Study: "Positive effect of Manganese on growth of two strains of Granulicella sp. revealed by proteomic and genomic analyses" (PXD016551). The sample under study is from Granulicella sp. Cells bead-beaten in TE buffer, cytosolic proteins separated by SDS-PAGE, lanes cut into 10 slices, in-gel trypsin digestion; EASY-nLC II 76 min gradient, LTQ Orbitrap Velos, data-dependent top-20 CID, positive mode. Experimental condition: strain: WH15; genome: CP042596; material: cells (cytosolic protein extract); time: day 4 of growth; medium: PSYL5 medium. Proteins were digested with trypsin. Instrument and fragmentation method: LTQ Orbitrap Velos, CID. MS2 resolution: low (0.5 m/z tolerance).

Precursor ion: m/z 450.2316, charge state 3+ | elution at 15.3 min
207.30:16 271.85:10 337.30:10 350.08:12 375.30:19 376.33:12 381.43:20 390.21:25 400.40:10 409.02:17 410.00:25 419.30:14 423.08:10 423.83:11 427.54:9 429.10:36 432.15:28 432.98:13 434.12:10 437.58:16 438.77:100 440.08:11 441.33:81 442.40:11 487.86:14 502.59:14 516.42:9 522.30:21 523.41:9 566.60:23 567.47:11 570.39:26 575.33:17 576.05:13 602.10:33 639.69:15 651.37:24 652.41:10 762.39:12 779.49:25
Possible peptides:
1) AKQIEQEM[Oxidation]VEK, 0.99
Mods: oxidation on M8
Chemical formula: C56H97N15O21S
Precursor mass error: +1.9 ppm
Matched intensity: 44%
Backbone bonds with an ion: 8 of 10
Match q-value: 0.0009
What each peak is:
- y3, 375.30
- y4, 522.30
- y5, 651.37
- y6, 779.49
- y6 2+, 390.21
- y9 2+, 575.33
- y10 2+, 639.69
- b4, 441.33
- b5, 570.39
- b6 2+, 350.08
- b8 2+, 487.86
- b10 2+, 602.10
- y6-NH3, 762.39
- b4 isotope, 442.40
- y4 isotope, 523.41
- y5 isotope, 652.41